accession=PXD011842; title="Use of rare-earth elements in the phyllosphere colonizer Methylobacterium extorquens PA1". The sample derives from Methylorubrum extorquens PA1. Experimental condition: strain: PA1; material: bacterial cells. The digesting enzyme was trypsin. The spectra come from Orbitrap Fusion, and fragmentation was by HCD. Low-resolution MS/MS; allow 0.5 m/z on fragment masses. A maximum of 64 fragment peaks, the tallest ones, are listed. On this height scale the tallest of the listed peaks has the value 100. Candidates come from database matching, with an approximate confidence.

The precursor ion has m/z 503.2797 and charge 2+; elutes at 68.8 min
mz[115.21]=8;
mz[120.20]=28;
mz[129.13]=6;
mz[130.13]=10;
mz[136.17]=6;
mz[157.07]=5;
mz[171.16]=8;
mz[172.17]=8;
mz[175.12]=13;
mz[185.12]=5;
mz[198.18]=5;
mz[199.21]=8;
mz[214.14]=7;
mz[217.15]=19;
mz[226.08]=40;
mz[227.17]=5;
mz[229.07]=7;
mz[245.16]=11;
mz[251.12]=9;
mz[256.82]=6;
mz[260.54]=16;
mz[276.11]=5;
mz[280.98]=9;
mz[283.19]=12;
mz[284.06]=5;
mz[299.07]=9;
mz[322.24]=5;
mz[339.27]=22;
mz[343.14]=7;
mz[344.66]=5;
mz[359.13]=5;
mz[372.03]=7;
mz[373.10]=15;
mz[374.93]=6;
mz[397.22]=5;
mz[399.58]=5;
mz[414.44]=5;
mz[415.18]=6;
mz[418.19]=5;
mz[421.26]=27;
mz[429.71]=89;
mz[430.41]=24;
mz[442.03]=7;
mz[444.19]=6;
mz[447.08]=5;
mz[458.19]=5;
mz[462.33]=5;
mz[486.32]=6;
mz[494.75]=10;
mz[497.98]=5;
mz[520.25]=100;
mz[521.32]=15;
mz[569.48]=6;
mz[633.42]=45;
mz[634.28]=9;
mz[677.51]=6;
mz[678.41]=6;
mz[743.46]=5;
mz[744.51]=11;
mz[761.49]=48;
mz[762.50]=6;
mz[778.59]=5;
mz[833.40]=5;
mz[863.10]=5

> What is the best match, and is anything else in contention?
FPQLPFTR
How sure: high

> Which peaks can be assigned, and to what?
mz,ion
157.07,y(1)-H2O+
175.12,y(1)+
217.15,a(2)+
245.16,b(2)+
276.11,y(2)+
373.10,b(3)+
429.71,y(7)++
486.32,b(4)+
520.25,y(4)+
521.32,y(4)+ 13C
633.42,y(5)+
634.28,y(5)+ 13C
743.46,y(6)-H2O+
744.51,y(6)-NH3+
761.49,y(6)+
762.50,y(6)+ 13C

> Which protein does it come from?
Ribosomal large subunit pseudouridine synthase D (KEC54_01135, A0AAX3WHK5), residues 162 to 169; number of other genes with the same peptide: 1.

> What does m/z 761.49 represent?
At m/z 761.49: y(6)+, corresponding to the last 6 residues (QLPFTR), charge 1+.